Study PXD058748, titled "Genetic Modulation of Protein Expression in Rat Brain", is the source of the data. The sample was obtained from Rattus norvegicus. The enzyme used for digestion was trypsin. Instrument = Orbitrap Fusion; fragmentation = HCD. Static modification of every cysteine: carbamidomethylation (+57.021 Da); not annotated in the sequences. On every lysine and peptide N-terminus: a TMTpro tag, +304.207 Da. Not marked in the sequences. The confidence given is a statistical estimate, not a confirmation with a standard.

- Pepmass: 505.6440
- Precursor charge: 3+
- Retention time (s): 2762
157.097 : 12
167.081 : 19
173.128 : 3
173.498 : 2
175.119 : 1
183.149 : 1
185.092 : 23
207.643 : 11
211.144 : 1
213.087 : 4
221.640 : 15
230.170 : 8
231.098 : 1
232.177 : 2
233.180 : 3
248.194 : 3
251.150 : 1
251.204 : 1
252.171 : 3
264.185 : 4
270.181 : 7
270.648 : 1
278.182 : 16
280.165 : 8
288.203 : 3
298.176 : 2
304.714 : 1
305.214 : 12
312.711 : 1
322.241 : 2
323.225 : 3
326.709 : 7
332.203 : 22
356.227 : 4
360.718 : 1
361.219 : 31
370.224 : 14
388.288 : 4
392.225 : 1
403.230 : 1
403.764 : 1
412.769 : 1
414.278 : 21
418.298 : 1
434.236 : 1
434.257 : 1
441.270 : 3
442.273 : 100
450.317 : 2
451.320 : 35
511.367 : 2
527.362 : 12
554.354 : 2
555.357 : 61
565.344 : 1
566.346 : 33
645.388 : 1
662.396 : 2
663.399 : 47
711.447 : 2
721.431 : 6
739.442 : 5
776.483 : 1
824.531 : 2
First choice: HLPSIPDK (prob. 0.99)
PTMs: only the fixed ones | Chemical formula: C57[13C]14H117N13[15N]4O18 | Calculated monoisotopic mass: 1513.9114 Da | Intensity explained: 85% | Cleavages seen: 7 of 7 | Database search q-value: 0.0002 | Observed mass: 1513.910 Da | Order not shown by the fragments: none
Annotated peaks: 442.273 [b(1)], 555.357 [b(2)], 663.399 [y(3)], 451.320 [y(1)], 566.346 [y(2)], 361.219 [b(4)-H2O^2+], 185.092 [internal-PS], 332.203 [y(3)^2+], 414.278 [a(1)], 167.081 [internal-PS-H2O], 278.182 [b(2)^2+], 221.640 [b(1)^2+], 370.224 [b(4)^2+], 157.097 [internal-PS-CO], 305.214 [whole tag], 527.362 [a(2)], 280.165 [internal-LPS-H2O], 326.709 [b(3)^2+], 721.431 [b(4)-H2O], 739.442 [b(4)], 213.087 [internal-PD], 298.176 [internal-LPS], 711.447 [a(4)], 183.149 [internal-LP-CO], 211.144 [internal-LP], 645.388 [y(3)-H2O], 776.483 [y(4)]